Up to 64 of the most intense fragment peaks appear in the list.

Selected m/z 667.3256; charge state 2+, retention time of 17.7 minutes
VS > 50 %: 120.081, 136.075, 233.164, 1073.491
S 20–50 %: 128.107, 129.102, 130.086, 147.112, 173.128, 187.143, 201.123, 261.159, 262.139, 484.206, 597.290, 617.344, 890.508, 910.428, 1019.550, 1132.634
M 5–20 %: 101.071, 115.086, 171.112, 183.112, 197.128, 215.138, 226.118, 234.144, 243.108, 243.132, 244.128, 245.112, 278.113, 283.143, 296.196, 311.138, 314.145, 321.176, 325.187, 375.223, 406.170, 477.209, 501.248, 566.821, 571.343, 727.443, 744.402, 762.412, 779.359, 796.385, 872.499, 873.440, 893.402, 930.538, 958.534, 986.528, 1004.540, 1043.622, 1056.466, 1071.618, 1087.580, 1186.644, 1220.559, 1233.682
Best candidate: IFYNQAIM[+31.9898]SSK (0.90)
Modified residues: dioxidation on M8 | Chemical formula: C59H92N14O19S | Theoretical neutral mass: 1332.6384 Da | Error: -1.3 ppm | Bond coverage: 9 of 10 | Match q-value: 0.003 | Protein: Methylcrotonoyl-CoA carboxylase beta chain, mitochondrial (Mccc2, Q3ULD5) | Species: Mus musculus | Stretches of unproven order: Q5-A6
Annotated peaks: 101.071 immonium Q, 120.081 immonium F, 129.102 y(1)-H2O, 130.086 y(1)-NH3, 136.075 immonium Y, 147.112 y(1), 233.164 a(2), 234.144 y(2), 243.108 int. NQ, 261.159 b(2), 278.113 int. YN, 283.143 int. FY-CO, 311.138 int. FY, 314.145 int. NQA, 321.176 y(3), 406.170 int. YNQ, 477.209 int. YNQA, 484.206 y(4), 597.290 y(5), 779.359 y(7)-NH3, 796.385 y(7), 893.402 y(8)-NH3, 910.428 y(8), 1056.466 y(9)-NH3, 1073.491 y(9), 1220.559 y(10)

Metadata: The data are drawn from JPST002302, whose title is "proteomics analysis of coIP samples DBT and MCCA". Sample species: Mus musculus. Digestion of the proteins employed trypsin. The measurements used Q Exactive as the mass spectrometer and HCD for fragmentation.